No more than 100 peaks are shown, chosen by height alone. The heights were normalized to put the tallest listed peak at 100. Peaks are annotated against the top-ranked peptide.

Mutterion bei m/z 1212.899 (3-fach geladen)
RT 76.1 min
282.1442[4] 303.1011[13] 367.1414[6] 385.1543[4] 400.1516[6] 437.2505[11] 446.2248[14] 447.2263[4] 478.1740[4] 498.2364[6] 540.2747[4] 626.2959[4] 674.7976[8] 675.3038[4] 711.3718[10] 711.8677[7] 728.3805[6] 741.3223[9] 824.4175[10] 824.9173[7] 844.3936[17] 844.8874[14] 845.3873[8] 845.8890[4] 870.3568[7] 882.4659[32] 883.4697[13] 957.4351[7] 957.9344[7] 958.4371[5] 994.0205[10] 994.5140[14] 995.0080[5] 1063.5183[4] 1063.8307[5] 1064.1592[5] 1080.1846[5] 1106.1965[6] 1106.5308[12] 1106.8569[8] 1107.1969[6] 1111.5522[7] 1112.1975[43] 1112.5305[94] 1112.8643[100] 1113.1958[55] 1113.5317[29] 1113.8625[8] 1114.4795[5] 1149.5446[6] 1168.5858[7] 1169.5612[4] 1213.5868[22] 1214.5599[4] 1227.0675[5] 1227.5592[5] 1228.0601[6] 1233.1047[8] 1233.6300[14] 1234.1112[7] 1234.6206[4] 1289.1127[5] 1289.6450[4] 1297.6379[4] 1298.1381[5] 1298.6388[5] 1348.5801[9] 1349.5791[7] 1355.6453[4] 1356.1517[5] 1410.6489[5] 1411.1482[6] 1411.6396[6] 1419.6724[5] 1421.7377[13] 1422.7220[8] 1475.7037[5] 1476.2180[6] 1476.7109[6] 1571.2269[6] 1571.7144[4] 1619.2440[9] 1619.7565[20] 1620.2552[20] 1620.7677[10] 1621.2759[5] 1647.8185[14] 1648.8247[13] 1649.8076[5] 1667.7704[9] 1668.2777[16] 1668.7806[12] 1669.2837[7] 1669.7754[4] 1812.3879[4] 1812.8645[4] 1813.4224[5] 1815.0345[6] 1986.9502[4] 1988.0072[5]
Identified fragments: 1112.8643 y32+++ 2nd isotope, 1112.5305 y32+++ isotope, 1113.1958 y32+++ 3rd isotope, 1112.1975 y32+++, 882.4659 y9, 1619.7565 y31++ isotope, 1620.2552 y31++ 2nd isotope, 1668.2777 y32++ isotope, 446.2248 y4, 994.5140 y20++ isotope, 1647.8185 y17, 303.1011 b2, 1648.8247 y17 isotope, 883.4697 y9 isotope, 1421.7377 y15, 1668.7806 y32++ 2nd isotope, 437.2505 internal PGPGK, 994.0205 y20++, 1620.7677 y31++ 3rd isotope, 711.3718 y15++, 824.4175 y17++, 1619.2440 y31++, 1667.7704 y32++, 1233.1047 y24++, 1669.2837 y32++ 3rd isotope, 824.9173 y17++ isotope, 711.8677 y15++ isotope, 1168.5858 y12, 1476.2180 y28++ isotope, 498.2364 internal PPSCI, 1476.7109 y28++ 2nd isotope, 1411.1482 y27-NH3++ isotope, 1411.6396 y27-NH3++ 2nd isotope, 400.1516 b3, 728.3805 y7, 1298.1381 y25++ isotope, 1475.7037 y28++, 1289.1127 y25-NH3++, 1410.6489 y27-NH3++, 995.0080 y20++ 2nd isotope, 1298.6388 y25++ 2nd isotope, 626.2959 internal PPSCIQ, 1297.6379 y25++, 540.2747 internal PGVSAQ, 282.1442 internal PPS, 385.1543 internal PPSC, 447.2263 y4 isotope
Call: (ac)-MEPPSCIQDEPFPHPLEPEPGVSAQPGPGKPSDK - probable
Modified residues: acetylation on the N-terminus
Formula: C160H242N40O53S2
Backbone bonds with an ion: 12 of 33
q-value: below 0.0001
Protein: TBC1 domain family member 4 (TBC1D4, O60343)
Location: 1-34
Organism: Homo sapiens

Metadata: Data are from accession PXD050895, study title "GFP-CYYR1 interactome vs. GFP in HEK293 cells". The origin of the sample is Homo sapiens. The sample: strain: HEK293; material: cell lysate; extract: GFP-Trap affinity pull-down. Proteolytic enzyme: trypsin. MS/MS on Q Exactive HF-X, fragmentation by HCD.